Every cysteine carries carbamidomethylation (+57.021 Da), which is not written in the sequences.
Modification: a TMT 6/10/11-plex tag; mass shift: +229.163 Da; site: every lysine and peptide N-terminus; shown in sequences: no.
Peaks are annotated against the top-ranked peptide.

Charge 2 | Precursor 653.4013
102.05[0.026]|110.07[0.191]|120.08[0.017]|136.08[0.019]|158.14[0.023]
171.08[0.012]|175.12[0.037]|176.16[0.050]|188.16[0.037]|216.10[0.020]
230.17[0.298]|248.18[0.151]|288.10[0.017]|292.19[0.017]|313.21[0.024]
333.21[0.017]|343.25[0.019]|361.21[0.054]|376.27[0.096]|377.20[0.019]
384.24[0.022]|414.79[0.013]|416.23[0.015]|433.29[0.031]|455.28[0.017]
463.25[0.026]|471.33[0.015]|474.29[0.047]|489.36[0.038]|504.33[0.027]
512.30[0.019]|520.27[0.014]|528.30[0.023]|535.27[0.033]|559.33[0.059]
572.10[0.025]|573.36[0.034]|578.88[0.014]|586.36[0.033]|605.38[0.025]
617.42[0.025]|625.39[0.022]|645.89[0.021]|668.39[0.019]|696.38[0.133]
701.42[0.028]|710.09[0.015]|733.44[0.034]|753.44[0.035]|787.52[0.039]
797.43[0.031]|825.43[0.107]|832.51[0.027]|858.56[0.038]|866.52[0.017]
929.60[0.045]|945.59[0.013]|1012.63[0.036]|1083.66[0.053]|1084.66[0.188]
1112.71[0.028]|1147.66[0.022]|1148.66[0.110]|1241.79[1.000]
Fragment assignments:
- y1 +K, 376.27
- y2 +G, 433.29
- y3 +A, 504.33
- y4 +T, 605.38
- y5 +Q, 733.44
- y6 +V, 832.51
- y7 +L, 945.59
- b1 +M, 361.21
- b2 +L, 474.29
- b3 +V, 573.36
- b4 +Q, 701.42
- a1, 333.21
- whole tag, 230.17
Assignment: MLVQTAGK, 90%
Calculated monoisotopic mass: 1304.7892 Da
Share of listed intensity explained: 19%
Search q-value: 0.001
Source protein: Uncharacterized protein (NEMVEDRAFT_v1g186779, A7S7Y8)
Location: 144-151
Protein's organism: Nematostella vectensis
Measured neutral mass: 1304.788 Da
Order taken from the database: none

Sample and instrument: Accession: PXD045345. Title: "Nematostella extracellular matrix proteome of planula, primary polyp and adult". Organism: Nematostella vectensis. Recorded for this sample: material: decellularized mesoglea (extracellular matrix). Protein cleavage by trypsin. MS used: Q Exactive.